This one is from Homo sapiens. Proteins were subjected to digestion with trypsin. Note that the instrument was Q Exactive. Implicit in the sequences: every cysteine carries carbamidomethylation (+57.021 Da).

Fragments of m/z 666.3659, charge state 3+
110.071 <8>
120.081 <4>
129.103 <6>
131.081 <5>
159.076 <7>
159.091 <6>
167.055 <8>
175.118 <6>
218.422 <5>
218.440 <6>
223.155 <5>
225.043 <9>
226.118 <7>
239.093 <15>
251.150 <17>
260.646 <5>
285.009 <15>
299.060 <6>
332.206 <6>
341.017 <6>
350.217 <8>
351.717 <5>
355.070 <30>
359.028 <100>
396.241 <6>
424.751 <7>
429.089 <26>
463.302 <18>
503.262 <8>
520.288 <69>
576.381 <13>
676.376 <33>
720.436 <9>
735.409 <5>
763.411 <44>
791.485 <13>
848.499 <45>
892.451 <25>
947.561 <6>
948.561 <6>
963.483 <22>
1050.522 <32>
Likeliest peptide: HIVIISGAGVSAESGVPTFR
Certainty: 99%
Modified residues: none
Theoretical neutral mass: 1996.0742 Da
Backbone bonds with an ion: 14 of 19
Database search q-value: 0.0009
Protein: NAD-dependent protein deacylase sirtuin-5, mitochondrial (SIRT5, Q9NXA8)
Species: Homo sapiens
Explained peaks:
110.071	H immonium
120.081	F immonium
131.081	internal-SA-CO
159.076	internal-SA
175.118	y1
223.155	a2
251.150	b2
260.646	y4++
332.206	b3-H2O
350.217	b3
351.717	b7-H2O++
396.241	b8++
424.751	b9++
463.302	b4
503.262	y4-NH3
520.288	y4
576.381	b5
676.376	y6
720.436	b7
763.411	y7
791.485	b8
848.499	b9
892.451	y8
947.561	b10
948.561	b10 isotope
963.483	y9
1050.522	y10